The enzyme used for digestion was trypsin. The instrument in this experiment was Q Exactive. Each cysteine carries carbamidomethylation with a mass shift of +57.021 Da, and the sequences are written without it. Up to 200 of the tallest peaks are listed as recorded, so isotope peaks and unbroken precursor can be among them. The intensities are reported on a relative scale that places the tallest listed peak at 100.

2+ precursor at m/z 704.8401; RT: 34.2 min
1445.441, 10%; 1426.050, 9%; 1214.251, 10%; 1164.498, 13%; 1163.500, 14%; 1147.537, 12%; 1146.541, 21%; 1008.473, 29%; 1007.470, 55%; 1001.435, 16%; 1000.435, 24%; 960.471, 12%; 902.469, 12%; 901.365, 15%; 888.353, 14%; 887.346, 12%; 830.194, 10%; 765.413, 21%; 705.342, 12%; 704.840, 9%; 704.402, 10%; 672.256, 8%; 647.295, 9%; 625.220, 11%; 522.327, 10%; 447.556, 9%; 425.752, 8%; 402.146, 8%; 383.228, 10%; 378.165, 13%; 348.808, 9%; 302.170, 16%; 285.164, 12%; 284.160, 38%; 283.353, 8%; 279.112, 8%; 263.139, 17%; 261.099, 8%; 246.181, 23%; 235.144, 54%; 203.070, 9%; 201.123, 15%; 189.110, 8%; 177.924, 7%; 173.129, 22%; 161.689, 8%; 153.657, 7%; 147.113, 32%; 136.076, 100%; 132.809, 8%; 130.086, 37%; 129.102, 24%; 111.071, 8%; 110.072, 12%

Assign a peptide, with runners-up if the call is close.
{"YVDEHQDLYVK": "99%"}

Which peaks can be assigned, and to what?
mz,ion
110.072,imm(H)
129.102,y1-H2O
130.086,y1-NH3
136.076,imm(Y)
147.113,y1
235.144,a2
246.181,y2
263.139,b2
378.165,b3
522.327,y4
704.840,parent^2
705.342,parent^2 13C
765.413,y6
887.346,b7
902.469,y7
1000.435,b8
1001.435,b8 13C
1146.541,y9
1147.537,y9 13C
1163.500,b9
1164.498,b9 13C

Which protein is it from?
Cytosolic non-specific dipeptidase (cndp2, A0A8C4EXP8), residues 10 to 20.

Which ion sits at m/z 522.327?
m/z 522.327, ion y4, the last 4 residues (LYVK), charge 1+.

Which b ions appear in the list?
b2, b3, b7, b8 and b9.